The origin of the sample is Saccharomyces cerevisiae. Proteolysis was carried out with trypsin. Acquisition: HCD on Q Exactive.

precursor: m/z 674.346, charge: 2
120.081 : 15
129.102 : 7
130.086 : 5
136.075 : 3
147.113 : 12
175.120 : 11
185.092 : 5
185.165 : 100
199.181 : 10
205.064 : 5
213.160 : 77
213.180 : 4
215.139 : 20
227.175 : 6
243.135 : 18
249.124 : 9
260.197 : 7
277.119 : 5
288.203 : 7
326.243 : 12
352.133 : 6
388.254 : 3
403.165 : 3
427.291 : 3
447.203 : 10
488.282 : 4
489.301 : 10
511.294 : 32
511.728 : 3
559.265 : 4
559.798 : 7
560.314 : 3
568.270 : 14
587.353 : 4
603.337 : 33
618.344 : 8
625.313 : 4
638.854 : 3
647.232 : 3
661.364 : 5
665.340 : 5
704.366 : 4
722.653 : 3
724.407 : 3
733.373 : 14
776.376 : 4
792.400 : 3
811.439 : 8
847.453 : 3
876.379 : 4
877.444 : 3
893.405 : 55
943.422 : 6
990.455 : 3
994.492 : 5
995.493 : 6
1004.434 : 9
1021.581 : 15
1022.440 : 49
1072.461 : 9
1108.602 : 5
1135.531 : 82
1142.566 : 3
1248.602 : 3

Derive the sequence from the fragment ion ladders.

The precursor m/z of 674.346 at charge 2+ translates to a neutral mass of 1346.677 Da.

y series, read from the C-terminus, starting from water plus a proton (19.018):
y1 147.113: +128.095 = K
y2 260.197: +113.084 = L/I
y3 388.254: +128.057 = Q
y4 489.301: +101.047 = T
y5 618.344: +129.043 = E
y6 733.373: +115.029 = D
y7 893.405: +160.032 = C(+57.02)
y8 1022.440: +129.035 = E
y9 1135.531: +113.091 = L/I
y10 1248.602: +113.071 = L/I
Taking the last y ion from MH+ leaves 99.08 = V

For the b series, read from the N-terminus and start from a proton (1.007):
b2 213.160: +212.153 = a gap consistent with L/I + V
b3 326.243: +113.083 = L/I

The matched peptide reads VILEC(+57.02)DETQLK and has a calculated mass of 1346.675 Da. The steps do not tell L from I, so the letters chosen there are not shown by the ladders.

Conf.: 99%
Peak identities:
  129.102 y1-18
  130.086 y1-17
  147.113 y1
  185.165 a2
  199.181 internal-IL-28
  213.160 b2
  215.139 internal-LE-28
  227.175 internal-IL
  243.135 internal-LE
  260.197 y2
  326.243 b3
  388.254 y3
  403.165 internal-LEC(+57.02)
  447.203 y7^2
  489.301 y4
  511.728 y8^2
  559.265 y9-18^2
  568.270 y9^2
  618.344 y5
  665.340 p-18^2
  733.373 y6
  876.379 y7-17
  893.405 y7
  1004.434 y8-18
  1022.440 y8
  1135.531 y9
  1248.602 y10